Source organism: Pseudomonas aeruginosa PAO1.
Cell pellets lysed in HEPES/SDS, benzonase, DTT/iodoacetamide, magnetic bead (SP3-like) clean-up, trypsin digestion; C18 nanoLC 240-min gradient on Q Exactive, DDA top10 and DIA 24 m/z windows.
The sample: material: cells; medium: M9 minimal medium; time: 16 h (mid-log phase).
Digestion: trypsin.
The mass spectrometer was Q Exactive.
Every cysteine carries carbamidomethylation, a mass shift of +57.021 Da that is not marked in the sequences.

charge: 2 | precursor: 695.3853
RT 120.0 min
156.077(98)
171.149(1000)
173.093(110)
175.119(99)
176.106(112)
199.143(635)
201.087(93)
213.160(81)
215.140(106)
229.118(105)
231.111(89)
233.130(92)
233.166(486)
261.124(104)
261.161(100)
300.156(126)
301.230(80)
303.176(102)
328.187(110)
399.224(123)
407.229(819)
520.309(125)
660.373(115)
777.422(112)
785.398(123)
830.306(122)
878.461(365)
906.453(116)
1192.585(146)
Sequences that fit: {"VVEALTAADIPYK": "near certain, 99%"}
Mods: none
Chemical formula: C64H104N14O20
Monoisotopic mass: 1388.7551 Da
Share of listed intensity explained: 68%
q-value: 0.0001
From protein: Flagellar M-ring protein (fliF, Q51463)
Species: Pseudomonas aeruginosa
Peaks accounted for: 407.229 (y3), 520.309 (y4), 777.422 (y7), 878.461 (y8), 199.143 (b2), 328.187 (b3), 399.224 (b4), 171.149 (a2), 173.093 (internal-TA), 201.087 (internal-EA), 215.140 (internal-LT), 229.118 (internal-VE), 233.130 (internal-PY-CO), 261.124 (internal-PY), 300.156 (internal-VEA)